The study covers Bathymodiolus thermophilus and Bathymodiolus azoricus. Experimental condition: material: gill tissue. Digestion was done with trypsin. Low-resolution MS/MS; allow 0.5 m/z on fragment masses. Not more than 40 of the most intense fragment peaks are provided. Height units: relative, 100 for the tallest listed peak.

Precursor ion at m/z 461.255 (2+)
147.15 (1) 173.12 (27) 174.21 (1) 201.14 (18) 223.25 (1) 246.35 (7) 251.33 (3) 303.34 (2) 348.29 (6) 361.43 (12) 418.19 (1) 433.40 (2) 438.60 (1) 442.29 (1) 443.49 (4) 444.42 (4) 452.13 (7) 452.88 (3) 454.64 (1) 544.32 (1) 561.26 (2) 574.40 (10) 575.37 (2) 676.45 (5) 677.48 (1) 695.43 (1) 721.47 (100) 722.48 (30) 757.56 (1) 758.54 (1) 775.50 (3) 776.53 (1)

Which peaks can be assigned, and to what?
246.35 y2 +VK; 574.40 y5 +NVD; 721.47 y6 +F; 201.14 b2 +SL; 348.29 b3 +F; 561.26 b5 +NV; 676.45 b6 +D; 775.50 b7 +V; 443.49 y4-NH3; 173.12 a2; 361.43 y3 or y6++; 575.37 y5 isotope; 677.48 b6 isotope; 722.48 y6 isotope; 776.53 b7 isotope

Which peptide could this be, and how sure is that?
SLFNVDVK, 0.99